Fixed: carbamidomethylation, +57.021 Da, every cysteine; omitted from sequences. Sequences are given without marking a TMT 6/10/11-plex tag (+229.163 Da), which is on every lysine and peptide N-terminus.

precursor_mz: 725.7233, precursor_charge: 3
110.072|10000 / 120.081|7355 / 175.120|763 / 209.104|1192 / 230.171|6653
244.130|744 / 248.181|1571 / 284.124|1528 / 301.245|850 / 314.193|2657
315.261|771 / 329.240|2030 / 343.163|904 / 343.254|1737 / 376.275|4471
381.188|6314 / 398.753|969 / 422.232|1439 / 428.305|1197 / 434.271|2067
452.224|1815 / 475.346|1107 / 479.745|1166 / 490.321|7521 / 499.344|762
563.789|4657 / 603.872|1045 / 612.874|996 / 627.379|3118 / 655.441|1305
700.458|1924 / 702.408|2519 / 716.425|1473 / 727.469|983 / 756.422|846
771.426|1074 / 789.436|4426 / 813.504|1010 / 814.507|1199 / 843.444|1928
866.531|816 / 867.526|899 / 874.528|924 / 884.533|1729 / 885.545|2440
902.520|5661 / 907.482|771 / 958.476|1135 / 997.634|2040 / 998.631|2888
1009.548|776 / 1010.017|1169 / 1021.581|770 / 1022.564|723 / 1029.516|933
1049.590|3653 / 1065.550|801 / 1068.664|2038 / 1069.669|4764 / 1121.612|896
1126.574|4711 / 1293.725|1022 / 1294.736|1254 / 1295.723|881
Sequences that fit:
* LFPDSLFPADSEHNK 99%
Molecular formula: C94[13C]8H153N21[15N]2O29 | Calculated mass: 2174.1414 Da | Mass error: +3.1 ppm | Explained intensity: 58% | Cleavages seen: 12 of 14 | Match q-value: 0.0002 | From protein: Mitogen-activated protein kinase 10 (Mapk10, P49187) | Protein's organism: Rattus norvegicus | Stretches of unproven order: P3-D4, H13-N14
Explained peaks: 376.275 = y1 | 627.379 = y3 | 314.193 = y3++ | 756.422 = y4 | 843.444 = y5 | 422.232 = y5++ | 958.476 = y6 | 479.745 = y6++ | 1029.516 = y7 | 1126.574 = y8 | 563.789 = y8++ | 343.254 = b1 | 490.321 = b2 | 702.408 = b4 | 789.436 = b5 | 902.520 = b6 | 1049.590 = b7 | 771.426 = b5-H2O | 315.261 = a1 | 874.528 = a6 | 284.124 = internal PAD | 110.072 = immonium H | 120.081 = immonium F | 230.171 = intact tag

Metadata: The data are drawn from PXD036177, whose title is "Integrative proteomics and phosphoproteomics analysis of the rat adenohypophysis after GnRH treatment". Sample species: Rattus norvegicus. Sample conditions: material: adenohypophysis; multiplexed conditions: negative control and GnRH (gonadorelin) treated. Peptides were produced with trypsin as the protease. Setup: Q Exactive HF, HCD.